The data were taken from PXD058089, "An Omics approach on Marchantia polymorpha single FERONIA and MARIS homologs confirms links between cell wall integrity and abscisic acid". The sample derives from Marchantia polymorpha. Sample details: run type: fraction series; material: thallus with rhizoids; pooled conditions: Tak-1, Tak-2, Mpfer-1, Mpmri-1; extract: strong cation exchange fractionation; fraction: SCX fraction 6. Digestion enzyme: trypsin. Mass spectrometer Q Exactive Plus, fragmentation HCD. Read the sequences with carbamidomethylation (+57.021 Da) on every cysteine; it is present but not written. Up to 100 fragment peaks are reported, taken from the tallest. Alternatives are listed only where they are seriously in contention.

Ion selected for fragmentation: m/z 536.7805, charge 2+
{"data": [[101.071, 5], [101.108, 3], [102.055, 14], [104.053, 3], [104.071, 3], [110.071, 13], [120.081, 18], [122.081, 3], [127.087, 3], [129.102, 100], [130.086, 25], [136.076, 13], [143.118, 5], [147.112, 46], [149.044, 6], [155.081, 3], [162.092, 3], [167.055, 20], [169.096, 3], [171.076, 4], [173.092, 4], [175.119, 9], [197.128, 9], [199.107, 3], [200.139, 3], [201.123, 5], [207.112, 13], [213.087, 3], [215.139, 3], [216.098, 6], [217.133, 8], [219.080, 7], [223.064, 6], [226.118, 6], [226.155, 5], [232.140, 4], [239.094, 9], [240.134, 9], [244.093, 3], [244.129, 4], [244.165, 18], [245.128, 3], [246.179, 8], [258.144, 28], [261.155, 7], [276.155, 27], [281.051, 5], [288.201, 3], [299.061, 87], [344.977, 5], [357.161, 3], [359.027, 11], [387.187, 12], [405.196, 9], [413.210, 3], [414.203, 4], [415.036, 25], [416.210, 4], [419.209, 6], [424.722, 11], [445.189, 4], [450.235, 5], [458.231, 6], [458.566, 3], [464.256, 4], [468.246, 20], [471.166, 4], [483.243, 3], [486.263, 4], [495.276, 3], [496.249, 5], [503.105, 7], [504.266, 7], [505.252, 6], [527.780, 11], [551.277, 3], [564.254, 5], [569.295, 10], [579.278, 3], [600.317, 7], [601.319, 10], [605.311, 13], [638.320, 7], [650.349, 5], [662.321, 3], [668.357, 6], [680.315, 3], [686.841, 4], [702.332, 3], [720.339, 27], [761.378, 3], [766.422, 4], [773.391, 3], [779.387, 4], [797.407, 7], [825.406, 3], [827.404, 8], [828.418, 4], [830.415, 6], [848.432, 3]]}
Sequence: [Gln->pyro-Glu]-QLKDTVEEK
Confidence: 99%
Elemental formula: C46H77N11O18 | Calculated mass: 1071.5448 Da | Mass error: +1.5 ppm | Matched intensity: 47% | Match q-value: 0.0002 | Protein: Uncharacterized protein (AXG93_115s1880, A0A176W5Z5) | Protein positions: 244-252 | Species: Marchantia polymorpha | Neutral mass: 1071.546 Da
Interpreted peaks: imm(Q) = 101.071, imm(K) = 101.108, imm(E) = 102.055, y1-H2O = 129.102, y1-NH3 = 130.086, y1 = 147.112, a2 = 197.128, b2-H2O = 207.112, y2-H2O = 258.144, y2 = 276.155, y3-H2O = 387.187, y3 = 405.196, y7-NH3++ = 416.210, y7++ = 424.722, int. DTVE = 445.189, b4-H2O = 450.235, b4 = 468.246, y4-H2O = 486.263, y4 = 504.266, p-H2O++ = 527.780, b5-H2O = 551.277, b5 = 569.295, y5 = 605.311, b6-H2O = 650.349, b6 = 668.357, y6-H2O = 702.332, y6 = 720.339, b7-H2O = 779.387, b7 = 797.407, y7-H2O = 830.415, y7 = 848.432